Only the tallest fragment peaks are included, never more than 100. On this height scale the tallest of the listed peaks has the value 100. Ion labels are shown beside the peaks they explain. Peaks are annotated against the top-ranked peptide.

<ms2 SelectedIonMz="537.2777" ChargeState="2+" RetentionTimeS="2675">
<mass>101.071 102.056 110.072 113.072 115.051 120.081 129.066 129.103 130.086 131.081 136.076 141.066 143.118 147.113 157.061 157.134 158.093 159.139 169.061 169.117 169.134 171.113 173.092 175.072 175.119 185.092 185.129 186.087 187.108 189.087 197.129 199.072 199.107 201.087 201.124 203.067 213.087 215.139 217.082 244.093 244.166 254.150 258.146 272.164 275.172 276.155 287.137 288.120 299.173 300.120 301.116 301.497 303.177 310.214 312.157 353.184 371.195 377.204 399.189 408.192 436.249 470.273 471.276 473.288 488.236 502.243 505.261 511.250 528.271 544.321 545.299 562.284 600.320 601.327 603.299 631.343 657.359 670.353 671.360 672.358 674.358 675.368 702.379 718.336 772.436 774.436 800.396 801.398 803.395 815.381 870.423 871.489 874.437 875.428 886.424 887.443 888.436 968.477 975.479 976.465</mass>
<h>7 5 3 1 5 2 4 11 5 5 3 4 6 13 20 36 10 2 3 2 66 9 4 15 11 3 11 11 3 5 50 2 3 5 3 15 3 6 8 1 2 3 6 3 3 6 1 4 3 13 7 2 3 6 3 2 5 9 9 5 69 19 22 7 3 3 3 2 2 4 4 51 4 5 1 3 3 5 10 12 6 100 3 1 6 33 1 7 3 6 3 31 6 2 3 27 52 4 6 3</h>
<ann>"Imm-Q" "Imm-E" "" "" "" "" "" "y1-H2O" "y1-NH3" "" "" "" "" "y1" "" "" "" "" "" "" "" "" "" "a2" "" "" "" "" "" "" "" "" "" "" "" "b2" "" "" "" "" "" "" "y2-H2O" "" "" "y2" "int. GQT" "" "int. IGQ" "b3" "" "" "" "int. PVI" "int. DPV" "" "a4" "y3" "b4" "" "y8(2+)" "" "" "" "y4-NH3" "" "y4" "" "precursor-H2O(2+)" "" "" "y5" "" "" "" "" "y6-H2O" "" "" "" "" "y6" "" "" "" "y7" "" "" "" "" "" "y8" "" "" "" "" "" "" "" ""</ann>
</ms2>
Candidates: {"SDPVIGQTEK": 0.99}
Modifications: none
Calculated mass: 1072.5401 Da
Precursor error: +0.7 ppm
Matched intensity: 42%
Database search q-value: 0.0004
Order not fixed by the main ion series: S1-D2

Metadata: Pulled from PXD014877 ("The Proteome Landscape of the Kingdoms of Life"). Sample details: organism: Gallus gallus; fraction: high-pH fraction 7. Peptides were generated by digestion with trypsin. Which instrument and fragmentation? Q Exactive and HCD.